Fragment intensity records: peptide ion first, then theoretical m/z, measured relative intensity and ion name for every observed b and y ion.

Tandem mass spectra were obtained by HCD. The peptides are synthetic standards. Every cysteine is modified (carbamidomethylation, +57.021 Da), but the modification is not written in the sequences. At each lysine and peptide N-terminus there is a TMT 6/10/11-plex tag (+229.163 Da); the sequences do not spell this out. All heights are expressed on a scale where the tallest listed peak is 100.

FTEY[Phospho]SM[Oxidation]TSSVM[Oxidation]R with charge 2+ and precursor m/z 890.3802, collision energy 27
175.119; 56 = y1,
322.154; 15 = y2,
377.239; 100 = b1,
421.223; 11 = y3,
478.286; 28 = b2,
508.255; 21 = y4,
595.287; 19 = y5,
607.329; 33 = b3,
696.334; 11 = y6,
702.265; 6 = y11^2+,
843.370; 15 = y7,
930.402; 7 = y8,
1173.432; 11 = y9,
1302.474; 5 = y10,
1403.522; 24 = y11,
1605.641; 11 = b11

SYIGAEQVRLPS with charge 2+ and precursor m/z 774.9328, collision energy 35
203.103; 49 = y2,
316.187; 8 = y3,
317.202; 60 = b1,
450.251; 1 = y8^2+,
472.288; 11 = y4,
480.266; 58 = b2,
571.356; 6 = y5,
593.350; 36 = b3,
616.835; 4 = y11^2+,
617.343; 100 = b9^2+,
650.371; 24 = b4,
673.885; 20 = b10^2+,
699.415; 19 = y6,
721.408; 31 = b5,
722.411; 16 = b11^2+,
828.457; 4 = y7,
850.451; 28 = b6,
899.495; 5 = y8,
956.516; 33 = y9,
978.509; 21 = b7,
1069.600; 15 = y10,
1077.578; 7 = b8,
1232.663; 13 = y11,
1233.679; 6 = b9

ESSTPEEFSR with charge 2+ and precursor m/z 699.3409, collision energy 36
175.119; 51 = y1,
262.151; 10 = y2,
359.213; 53 = b1,
409.219; 54 = y3,
446.245; 20 = b2,
533.277; 26 = b3,
538.262; 49 = y4,
634.325; 100 = b4,
731.377; 1 = b5,
764.357; 42 = y6,
860.420; 59 = b6,
865.405; 14 = y7,
952.437; 22 = y8,
989.462; 79 = b7,
1039.469; 69 = y9,
1136.531; 21 = b8,
1223.563; 22 = b9

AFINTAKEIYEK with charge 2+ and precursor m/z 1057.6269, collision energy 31
301.207; 39 = b1,
376.276; 100 = y1,
448.276; 56 = b2,
505.318; 33 = y2,
561.360; 38 = b3,
634.387; 9 = y6^2+,
667.398; 15 = b8^2+,
668.382; 59 = y3,
669.905; 16 = y7^2+,
675.403; 38 = b4,
720.429; 17 = y8^2+,
723.940; 19 = b9^2+,
776.450; 19 = b5,
777.451; 25 = y9^2+,
781.466; 27 = y4,
805.471; 15 = b10^2+,
833.993; 22 = y10^2+,
847.488; 17 = b6,
869.993; 33 = b11^2+,
907.527; 39 = y11^2+,
910.508; 21 = y5,
1204.745; 11 = b7,
1267.766; 20 = y6,
1333.788; 26 = b8,
1338.803; 12 = y7,
1439.851; 9 = y8,
1446.872; 13 = b9,
1553.894; 12 = y9

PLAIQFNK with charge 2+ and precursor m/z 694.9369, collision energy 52
327.223; 17 = b1,
376.276; 26 = y1,
440.307; 100 = b2,
490.319; 13 = y2,
511.344; 83 = b3,
624.428; 13 = b4,
637.387; 9 = y3,
752.487; 5 = b5,
765.446; 3 = y4,
878.530; 1 = y5

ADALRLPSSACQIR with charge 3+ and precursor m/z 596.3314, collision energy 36
175.119; 59 = y1,
288.203; 4 = y2,
288.650; 1 = y4^2+,
301.207; 7 = b1,
378.732; 54 = b5^2+,
416.234; 47 = b2,
435.274; 14 = b6^2+,
459.727; 18 = y8^2+,
487.271; 29 = b3,
516.269; 3 = y9^2+,
527.316; 6 = b8^2+,
570.832; 15 = b9^2+,
576.292; 6 = y4,
594.319; 4 = y10^2+,
600.355; 16 = b4,
606.351; 33 = b10^2+,
647.329; 9 = y5,
650.861; 3 = y11^2+,
686.380; 100 = y12^2+,
734.361; 15 = y6,
743.893; 8 = y13^2+,
750.396; 60 = b12^2+,
806.938; 22 = b13^2+,
821.393; 22 = y7,
918.446; 84 = y8,
1031.530; 23 = y9

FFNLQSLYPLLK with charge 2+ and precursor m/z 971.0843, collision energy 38
376.276; 56 = y1,
377.239; 43 = b1,
489.360; 34 = y2,
524.307; 25 = b2,
602.444; 6 = y3,
638.350; 53 = b3,
699.497; 100 = y4,
751.434; 26 = b4,
862.560; 28 = y5,
879.493; 30 = b5,
966.525; 35 = b6,
975.644; 6 = y6,
1062.676; 11 = y7,
1079.609; 21 = b7,
1190.735; 5 = y8,
1242.672; 14 = b8,
1564.930; 2 = y11,
1565.893; 2 = b11

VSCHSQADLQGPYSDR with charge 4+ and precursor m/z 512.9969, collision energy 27
175.119; 4 = y1,
290.146; 2 = y2,
319.151; 38 = y5^2+,
347.661; 16 = y6^2+,
377.178; 16 = y3,
400.700; 1 = b5^2+,
411.691; 1 = y7^2+,
464.729; 6 = b6^2+,
500.248; 9 = b7^2+,
540.241; 23 = y4,
557.761; 100 = b8^2+,
614.303; 45 = b9^2+,
637.294; 28 = y5,
678.332; 15 = b10^2+,
694.315; 41 = y6,
706.843; 19 = b11^2+,
713.360; 2 = b4,
822.374; 2 = y7